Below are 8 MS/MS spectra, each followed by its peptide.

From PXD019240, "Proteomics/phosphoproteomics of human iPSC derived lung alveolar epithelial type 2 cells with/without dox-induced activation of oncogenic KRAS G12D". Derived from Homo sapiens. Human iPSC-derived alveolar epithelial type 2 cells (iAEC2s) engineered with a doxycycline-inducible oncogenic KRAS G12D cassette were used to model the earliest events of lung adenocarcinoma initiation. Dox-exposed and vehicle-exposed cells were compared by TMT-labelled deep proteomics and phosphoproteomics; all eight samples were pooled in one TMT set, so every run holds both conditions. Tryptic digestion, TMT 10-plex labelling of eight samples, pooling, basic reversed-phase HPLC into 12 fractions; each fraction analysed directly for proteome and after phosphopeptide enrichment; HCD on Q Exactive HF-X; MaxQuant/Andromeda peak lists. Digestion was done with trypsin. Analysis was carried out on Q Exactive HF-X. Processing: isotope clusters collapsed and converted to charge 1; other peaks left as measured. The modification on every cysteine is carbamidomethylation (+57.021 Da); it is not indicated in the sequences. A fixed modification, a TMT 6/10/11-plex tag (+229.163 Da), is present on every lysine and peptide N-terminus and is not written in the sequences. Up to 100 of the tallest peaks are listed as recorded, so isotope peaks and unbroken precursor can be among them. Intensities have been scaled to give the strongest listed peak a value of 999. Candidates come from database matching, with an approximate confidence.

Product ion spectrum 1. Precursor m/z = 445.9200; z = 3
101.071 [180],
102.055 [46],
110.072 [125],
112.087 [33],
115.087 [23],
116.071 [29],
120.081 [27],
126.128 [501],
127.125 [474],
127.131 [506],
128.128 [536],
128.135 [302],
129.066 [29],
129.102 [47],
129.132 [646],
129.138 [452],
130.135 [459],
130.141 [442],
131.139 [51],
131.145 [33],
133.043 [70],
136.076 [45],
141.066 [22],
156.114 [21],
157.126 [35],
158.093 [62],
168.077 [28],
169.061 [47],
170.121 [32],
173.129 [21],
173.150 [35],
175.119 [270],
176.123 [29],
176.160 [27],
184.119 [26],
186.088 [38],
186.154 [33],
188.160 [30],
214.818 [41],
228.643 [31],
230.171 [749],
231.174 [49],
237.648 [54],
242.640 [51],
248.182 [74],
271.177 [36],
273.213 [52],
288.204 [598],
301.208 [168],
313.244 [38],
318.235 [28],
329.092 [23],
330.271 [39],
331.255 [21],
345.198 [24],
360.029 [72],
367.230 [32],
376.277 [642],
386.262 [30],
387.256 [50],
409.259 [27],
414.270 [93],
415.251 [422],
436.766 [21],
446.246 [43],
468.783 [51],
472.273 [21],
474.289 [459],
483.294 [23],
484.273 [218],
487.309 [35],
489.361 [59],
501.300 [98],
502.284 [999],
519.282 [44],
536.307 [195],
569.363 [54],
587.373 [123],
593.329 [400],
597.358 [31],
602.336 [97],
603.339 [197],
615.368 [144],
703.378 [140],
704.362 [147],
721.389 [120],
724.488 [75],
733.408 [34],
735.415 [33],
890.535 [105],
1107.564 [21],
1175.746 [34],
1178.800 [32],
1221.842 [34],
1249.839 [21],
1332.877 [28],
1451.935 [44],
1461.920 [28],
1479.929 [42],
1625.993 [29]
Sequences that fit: {"ANSIQGCK": 0.99}
Order not fixed by the main ion series: none
Peaks accounted for:
- 376.277: y1
- 536.307: y2
- 593.329: y3
- 721.389: y4
- 301.208: b1
- 415.251: b2
- 502.284: b3
- 615.368: b4
- 519.282: y2-NH3
- 703.378: y4-H2O
- 704.362: y4-NH3
- 484.273: b3-H2O
- 597.358: b4-H2O
- 273.213: a1
- 387.256: a2
- 474.289: a3
- 587.373: a4
- 158.093: QG-CO internal
- 186.088: QG internal
- 101.071: immonium Q
- 133.043: immonium C(cam)
- 230.171: cleaved tag
- 126.128: reporter
- 127.125: reporter
- 127.131: reporter
- 128.128: reporter
- 128.135: reporter
- 129.132: reporter
- 129.138: reporter
- 130.135: reporter
- 130.141: reporter
- 131.139: reporter
- 131.145: reporter
- 231.174: cleaved tag iso1

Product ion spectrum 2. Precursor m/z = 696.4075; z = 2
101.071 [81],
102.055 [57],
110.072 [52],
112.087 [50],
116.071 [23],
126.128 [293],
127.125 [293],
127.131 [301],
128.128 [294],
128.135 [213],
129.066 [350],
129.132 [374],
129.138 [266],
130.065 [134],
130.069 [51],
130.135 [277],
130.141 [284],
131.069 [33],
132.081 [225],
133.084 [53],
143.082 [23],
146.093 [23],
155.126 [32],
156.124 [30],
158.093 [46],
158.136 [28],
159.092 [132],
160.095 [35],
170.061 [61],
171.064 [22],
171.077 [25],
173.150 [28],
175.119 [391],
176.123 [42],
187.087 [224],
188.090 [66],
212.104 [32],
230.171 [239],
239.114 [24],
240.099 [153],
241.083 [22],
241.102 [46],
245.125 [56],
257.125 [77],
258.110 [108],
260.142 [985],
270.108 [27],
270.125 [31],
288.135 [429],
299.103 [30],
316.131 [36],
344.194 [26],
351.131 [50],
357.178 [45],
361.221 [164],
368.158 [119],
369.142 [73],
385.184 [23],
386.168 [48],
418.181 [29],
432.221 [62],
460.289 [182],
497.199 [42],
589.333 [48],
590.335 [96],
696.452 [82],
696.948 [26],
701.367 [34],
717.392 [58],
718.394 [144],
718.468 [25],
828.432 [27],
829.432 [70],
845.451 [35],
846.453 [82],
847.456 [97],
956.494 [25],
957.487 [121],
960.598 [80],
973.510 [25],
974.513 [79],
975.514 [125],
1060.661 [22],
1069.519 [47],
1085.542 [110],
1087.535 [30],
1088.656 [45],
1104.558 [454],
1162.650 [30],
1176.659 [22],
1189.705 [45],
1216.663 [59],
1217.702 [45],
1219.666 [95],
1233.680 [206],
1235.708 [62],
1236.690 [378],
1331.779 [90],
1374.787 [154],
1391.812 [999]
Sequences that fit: {"MKLEQER": 0.90}
Order not fixed by the main ion series: M1-K2, L3-E4
Peaks accounted for:
- 175.119: y1
- 432.221: y3
- 718.468: b2
- 960.598: b4
- 1088.656: b5
- 1217.702: b6
- 158.093: y1-NH3
- 1060.661: a5
- 1189.705: a6
- 1391.812: p
- 101.071: immonium Q
- 102.055: immonium E
- 112.087: immonium R-NH3
- 230.171: cleaved tag
- 126.128: reporter
- 127.125: reporter
- 127.131: reporter
- 128.128: reporter
- 128.135: reporter
- 129.132: reporter
- 129.138: reporter
- 130.135: reporter
- 130.141: reporter
- 176.123: y1 iso1

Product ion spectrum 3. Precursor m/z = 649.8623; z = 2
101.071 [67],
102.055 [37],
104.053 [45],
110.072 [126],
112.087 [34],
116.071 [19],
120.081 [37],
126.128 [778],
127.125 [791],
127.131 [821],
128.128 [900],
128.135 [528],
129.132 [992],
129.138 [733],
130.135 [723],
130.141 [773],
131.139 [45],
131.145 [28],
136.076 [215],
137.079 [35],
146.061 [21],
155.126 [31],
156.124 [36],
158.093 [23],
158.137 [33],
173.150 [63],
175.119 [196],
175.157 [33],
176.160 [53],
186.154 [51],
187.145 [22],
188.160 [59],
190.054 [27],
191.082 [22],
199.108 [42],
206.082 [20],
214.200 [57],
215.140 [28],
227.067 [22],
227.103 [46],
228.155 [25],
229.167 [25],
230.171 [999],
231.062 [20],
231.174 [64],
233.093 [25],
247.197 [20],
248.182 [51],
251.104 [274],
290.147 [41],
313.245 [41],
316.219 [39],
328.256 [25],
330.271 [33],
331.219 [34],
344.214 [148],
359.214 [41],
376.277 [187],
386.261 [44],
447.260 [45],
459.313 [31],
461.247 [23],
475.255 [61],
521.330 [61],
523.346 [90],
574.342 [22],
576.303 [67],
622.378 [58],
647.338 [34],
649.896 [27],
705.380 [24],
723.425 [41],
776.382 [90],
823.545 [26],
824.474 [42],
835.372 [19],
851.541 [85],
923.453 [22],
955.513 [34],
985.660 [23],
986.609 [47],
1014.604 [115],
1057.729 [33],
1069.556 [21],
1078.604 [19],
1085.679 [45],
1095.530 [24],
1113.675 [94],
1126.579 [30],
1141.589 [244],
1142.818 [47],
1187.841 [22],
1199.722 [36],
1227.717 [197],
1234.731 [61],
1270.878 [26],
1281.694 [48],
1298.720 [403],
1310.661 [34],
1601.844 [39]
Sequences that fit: {"NMTAEFK": 0.98}
Order not fixed by the main ion series: none
Peaks accounted for:
- 376.277: y1
- 523.346: y2
- 723.425: y4
- 824.474: y5
- 955.513: y6
- 344.214: b1
- 475.255: b2
- 576.303: b3
- 647.338: b4
- 776.382: b5
- 923.453: b6
- 316.219: a1
- 447.260: a2
- 1298.720: p
- 102.055: immonium E
- 104.053: immonium M
- 120.081: immonium F
- 230.171: cleaved tag
- 126.128: reporter
- 127.125: reporter
- 127.131: reporter
- 128.128: reporter
- 128.135: reporter
- 129.132: reporter
- 129.138: reporter
- 130.135: reporter
- 130.141: reporter
- 131.139: reporter
- 131.145: reporter
- 231.174: cleaved tag iso1

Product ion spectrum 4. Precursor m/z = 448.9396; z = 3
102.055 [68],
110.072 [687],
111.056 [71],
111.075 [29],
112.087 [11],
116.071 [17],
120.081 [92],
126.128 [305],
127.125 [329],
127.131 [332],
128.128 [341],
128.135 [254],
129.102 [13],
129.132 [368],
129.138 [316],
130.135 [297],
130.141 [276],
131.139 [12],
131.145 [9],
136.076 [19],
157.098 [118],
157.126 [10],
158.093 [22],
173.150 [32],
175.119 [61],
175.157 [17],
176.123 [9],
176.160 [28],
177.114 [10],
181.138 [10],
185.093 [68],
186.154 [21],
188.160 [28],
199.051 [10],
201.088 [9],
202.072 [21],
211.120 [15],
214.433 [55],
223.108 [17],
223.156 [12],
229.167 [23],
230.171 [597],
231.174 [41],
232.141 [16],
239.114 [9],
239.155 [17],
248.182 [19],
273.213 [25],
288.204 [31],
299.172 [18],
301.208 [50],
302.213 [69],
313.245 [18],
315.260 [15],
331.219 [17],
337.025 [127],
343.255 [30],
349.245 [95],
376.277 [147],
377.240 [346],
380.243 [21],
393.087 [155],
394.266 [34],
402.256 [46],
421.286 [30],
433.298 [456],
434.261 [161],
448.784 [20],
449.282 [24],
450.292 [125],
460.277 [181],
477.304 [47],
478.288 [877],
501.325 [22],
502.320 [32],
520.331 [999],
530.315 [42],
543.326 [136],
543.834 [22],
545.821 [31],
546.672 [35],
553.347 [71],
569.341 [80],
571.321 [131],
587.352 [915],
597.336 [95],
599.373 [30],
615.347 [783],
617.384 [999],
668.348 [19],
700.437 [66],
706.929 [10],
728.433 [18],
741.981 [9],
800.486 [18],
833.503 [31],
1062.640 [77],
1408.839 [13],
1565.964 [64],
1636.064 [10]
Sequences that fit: {"FTHIPSGK": 0.99}
Order not fixed by the main ion series: none
Peaks accounted for:
- 376.277: y1
- 433.298: y2
- 520.331: y3
- 617.384: y4
- 377.240: b1
- 478.288: b2
- 615.347: b3
- 728.433: b4
- 502.320: y3-H2O
- 599.373: y4-H2O
- 460.277: b2-H2O
- 597.336: b3-H2O
- 299.172: b3-H2O++
- 349.245: a1
- 587.352: a3
- 700.437: a4
- 157.098: PS-CO internal
- 185.093: PS internal
- 211.120: TH-CO internal
- 239.114: TH internal
- 110.072: immonium H
- 120.081: immonium F
- 230.171: cleaved tag
- 126.128: reporter
- 127.125: reporter
- 127.131: reporter
- 128.128: reporter
- 128.135: reporter
- 129.132: reporter
- 129.138: reporter
- 130.135: reporter
- 130.141: reporter
- 131.139: reporter
- 131.145: reporter
- 111.075: immonium H iso1
- 231.174: cleaved tag iso1

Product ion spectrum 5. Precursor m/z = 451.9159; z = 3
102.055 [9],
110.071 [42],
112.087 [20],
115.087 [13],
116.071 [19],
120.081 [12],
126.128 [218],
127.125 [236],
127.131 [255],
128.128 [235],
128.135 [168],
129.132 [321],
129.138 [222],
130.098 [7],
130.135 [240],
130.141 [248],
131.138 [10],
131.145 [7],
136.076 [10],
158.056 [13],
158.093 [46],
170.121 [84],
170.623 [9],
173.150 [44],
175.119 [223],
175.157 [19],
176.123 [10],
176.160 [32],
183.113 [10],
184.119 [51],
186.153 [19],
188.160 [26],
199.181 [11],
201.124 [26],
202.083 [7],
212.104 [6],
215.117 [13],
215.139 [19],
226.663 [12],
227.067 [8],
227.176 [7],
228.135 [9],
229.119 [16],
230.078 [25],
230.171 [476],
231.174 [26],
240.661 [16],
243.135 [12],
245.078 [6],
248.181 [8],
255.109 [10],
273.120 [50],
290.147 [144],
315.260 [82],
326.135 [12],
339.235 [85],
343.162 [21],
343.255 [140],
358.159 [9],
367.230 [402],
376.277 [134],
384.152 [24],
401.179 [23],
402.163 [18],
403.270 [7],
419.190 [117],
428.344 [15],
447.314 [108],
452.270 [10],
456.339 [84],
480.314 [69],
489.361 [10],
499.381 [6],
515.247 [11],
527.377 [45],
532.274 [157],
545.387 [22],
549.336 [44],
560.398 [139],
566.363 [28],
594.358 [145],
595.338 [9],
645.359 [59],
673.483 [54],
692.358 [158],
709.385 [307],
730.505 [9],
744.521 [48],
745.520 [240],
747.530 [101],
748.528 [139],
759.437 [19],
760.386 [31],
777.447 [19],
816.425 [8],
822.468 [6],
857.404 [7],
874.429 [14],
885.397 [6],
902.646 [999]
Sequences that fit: {"HLNDLLEDR": 0.99}
Order not fixed by the main ion series: none
Peaks accounted for:
- 175.119: y1
- 290.147: y2
- 419.190: y3
- 532.274: y4
- 645.359: y5
- 760.386: y6
- 874.429: y7
- 367.230: b1
- 184.119: b1++
- 480.314: b2
- 240.661: b2++
- 594.358: b3
- 709.385: b4
- 822.468: b5
- 158.093: y1-NH3
- 273.120: y2-NH3
- 401.179: y3-H2O
- 402.163: y3-NH3
- 515.247: y4-NH3
- 857.404: y7-NH3
- 692.358: b4-NH3
- 339.235: a1
- 566.363: a3
- 343.162: LND internal
- 358.159: LED internal
- 102.055: immonium E
- 110.071: immonium H
- 112.087: immonium R-NH3
- 230.171: cleaved tag
- 126.128: reporter
- 127.125: reporter
- 127.131: reporter
- 128.128: reporter
- 128.135: reporter
- 129.132: reporter
- 129.138: reporter
- 130.135: reporter
- 130.141: reporter
- 131.138: reporter
- 131.145: reporter
- 176.123: y1 iso1
- 231.174: cleaved tag iso1

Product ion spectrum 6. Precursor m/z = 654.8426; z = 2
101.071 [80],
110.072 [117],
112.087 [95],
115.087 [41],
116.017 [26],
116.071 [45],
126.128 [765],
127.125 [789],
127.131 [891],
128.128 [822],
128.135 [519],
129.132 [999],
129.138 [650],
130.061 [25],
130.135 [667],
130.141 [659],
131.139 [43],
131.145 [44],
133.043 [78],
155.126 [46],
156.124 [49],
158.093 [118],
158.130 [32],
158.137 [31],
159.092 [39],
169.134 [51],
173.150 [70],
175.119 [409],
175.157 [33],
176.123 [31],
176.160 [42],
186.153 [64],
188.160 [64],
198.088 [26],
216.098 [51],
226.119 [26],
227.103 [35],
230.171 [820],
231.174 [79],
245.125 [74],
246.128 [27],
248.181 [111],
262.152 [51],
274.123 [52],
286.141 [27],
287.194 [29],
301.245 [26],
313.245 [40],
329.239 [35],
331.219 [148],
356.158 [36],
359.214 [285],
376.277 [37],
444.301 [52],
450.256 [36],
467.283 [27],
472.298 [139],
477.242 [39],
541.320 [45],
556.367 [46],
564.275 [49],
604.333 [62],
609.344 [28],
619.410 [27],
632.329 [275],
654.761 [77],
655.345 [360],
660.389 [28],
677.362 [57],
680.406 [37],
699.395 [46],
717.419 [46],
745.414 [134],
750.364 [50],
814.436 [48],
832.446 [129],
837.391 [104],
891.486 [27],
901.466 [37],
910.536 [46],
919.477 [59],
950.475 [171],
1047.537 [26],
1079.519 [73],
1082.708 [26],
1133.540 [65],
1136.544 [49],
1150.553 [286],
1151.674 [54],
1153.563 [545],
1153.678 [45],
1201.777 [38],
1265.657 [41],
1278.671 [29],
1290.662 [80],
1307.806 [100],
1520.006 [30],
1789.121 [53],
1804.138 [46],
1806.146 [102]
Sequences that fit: {"ELCLSSQSR": 0.99}
Order not fixed by the main ion series: none
Peaks accounted for:
- 175.119: y1
- 262.152: y2
- 477.242: y4
- 564.275: y5
- 677.362: y6
- 837.391: y7
- 950.475: y8
- 359.214: b1
- 472.298: b2
- 632.329: b3
- 745.414: b4
- 832.446: b5
- 919.477: b6
- 1047.537: b7
- 158.093: y1-NH3
- 245.125: y2-NH3
- 814.436: b5-H2O
- 901.466: b6-H2O
- 331.219: a1
- 444.301: a2
- 604.333: a3
- 717.419: a4
- 891.486: a6
- 101.071: immonium Q
- 112.087: immonium R-NH3
- 133.043: immonium C(cam)
- 230.171: cleaved tag
- 126.128: reporter
- 127.125: reporter
- 127.131: reporter
- 128.128: reporter
- 128.135: reporter
- 129.132: reporter
- 129.138: reporter
- 130.135: reporter
- 130.141: reporter
- 131.139: reporter
- 131.145: reporter
- 176.123: y1 iso1
- 231.174: cleaved tag iso1
- 246.128: y2-NH3 iso1

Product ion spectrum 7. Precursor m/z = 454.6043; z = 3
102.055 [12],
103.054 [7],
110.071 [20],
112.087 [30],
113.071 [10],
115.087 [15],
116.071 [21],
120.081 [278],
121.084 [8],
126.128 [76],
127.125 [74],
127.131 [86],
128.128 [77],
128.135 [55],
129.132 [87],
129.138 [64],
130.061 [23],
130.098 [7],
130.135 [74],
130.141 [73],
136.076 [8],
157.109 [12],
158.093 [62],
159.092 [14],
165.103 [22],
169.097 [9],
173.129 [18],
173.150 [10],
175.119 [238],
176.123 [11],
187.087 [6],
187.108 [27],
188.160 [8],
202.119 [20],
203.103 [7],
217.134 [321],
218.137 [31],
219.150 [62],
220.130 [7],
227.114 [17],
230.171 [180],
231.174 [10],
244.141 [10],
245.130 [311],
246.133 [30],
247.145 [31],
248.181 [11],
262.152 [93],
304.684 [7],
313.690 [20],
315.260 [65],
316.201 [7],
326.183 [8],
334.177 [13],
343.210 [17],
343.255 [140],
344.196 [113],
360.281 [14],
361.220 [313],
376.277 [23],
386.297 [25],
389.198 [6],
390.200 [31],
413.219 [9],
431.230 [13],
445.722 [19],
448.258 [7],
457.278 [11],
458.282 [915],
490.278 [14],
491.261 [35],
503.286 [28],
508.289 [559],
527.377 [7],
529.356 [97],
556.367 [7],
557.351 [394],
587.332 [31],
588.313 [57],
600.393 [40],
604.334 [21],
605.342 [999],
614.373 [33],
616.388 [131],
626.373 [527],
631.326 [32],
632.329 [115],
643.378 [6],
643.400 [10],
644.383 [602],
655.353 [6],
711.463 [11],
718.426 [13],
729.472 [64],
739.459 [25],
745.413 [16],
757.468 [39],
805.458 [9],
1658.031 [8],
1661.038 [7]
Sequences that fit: {"LDVSLPFVSR": 0.99}
Order not fixed by the main ion series: none
Peaks accounted for:
- 175.119: y1
- 262.152: y2
- 361.220: y3
- 508.289: y4
- 605.342: y5
- 718.426: y6
- 805.458: y7
- 343.255: b1
- 458.282: b2
- 557.351: b3
- 644.383: b4
- 757.468: b5
- 157.109: y1-H2O
- 158.093: y1-NH3
- 244.141: y2-H2O
- 343.210: y3-H2O
- 344.196: y3-NH3
- 490.278: y4-H2O
- 491.261: y4-NH3
- 587.332: y5-H2O
- 588.313: y5-NH3
- 626.373: b4-H2O
- 739.459: b5-H2O
- 315.260: a1
- 529.356: a3
- 616.388: a4
- 729.472: a5
- 169.097: VS-H2O internal
- 187.108: VS internal
- 217.134: PF-CO internal
- 219.150: FV-CO internal
- 245.130: PF internal
- 247.145: FV internal
- 334.177: FVS internal
- 431.230: PFVS internal
- 112.087: immonium R-NH3
- 120.081: immonium F
- 230.171: cleaved tag
- 126.128: reporter
- 127.125: reporter
- 127.131: reporter
- 128.128: reporter
- 128.135: reporter
- 129.132: reporter
- 129.138: reporter
- 130.135: reporter
- 130.141: reporter
- 121.084: immonium F iso1
- 176.123: y1 iso1
- 218.137: PF-CO internal iso1
- 231.174: cleaved tag iso1
- 246.133: PF internal iso1

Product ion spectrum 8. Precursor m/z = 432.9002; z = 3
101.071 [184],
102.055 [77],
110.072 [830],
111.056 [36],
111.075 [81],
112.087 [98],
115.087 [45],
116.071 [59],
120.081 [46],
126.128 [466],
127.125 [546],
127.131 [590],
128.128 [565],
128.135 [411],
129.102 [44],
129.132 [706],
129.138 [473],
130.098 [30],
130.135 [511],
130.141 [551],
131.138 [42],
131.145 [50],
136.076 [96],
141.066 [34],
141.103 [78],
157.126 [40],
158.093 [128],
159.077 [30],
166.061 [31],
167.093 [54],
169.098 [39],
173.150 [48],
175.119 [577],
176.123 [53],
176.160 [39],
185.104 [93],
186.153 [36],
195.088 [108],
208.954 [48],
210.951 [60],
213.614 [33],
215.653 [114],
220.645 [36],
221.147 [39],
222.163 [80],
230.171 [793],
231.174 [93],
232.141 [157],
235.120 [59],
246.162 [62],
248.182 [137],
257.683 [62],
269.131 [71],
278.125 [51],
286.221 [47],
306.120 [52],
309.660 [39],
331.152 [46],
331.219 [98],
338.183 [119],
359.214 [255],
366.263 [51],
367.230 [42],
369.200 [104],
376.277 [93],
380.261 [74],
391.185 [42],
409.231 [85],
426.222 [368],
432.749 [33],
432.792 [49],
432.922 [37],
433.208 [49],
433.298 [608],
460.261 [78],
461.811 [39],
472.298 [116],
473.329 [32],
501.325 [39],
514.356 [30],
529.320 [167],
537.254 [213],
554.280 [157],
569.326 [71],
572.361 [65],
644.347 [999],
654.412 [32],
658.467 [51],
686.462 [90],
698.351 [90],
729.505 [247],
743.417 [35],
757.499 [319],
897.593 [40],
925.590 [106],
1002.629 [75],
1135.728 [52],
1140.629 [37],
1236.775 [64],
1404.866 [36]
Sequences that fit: {"ELGDVQGHGR": 0.99}
Order not fixed by the main ion series: none
Peaks accounted for:
- 175.119: y1
- 232.141: y2
- 369.200: y3
- 185.104: y3++
- 426.222: y4
- 213.614: y4++
- 554.280: y5
- 359.214: b1
- 472.298: b2
- 529.320: b3
- 644.347: b4
- 743.417: b5
- 158.093: y1-NH3
- 537.254: y5-NH3
- 269.131: y5-NH3++
- 331.219: a1
- 501.325: a3
- 167.093: GH-CO internal
- 195.088: GH internal
- 101.071: immonium Q
- 102.055: immonium E
- 110.072: immonium H
- 112.087: immonium R-NH3
- 230.171: cleaved tag
- 126.128: reporter
- 127.125: reporter
- 127.131: reporter
- 128.128: reporter
- 128.135: reporter
- 129.132: reporter
- 129.138: reporter
- 130.135: reporter
- 130.141: reporter
- 131.138: reporter
- 131.145: reporter
- 111.075: immonium H iso1
- 176.123: y1 iso1
- 231.174: cleaved tag iso1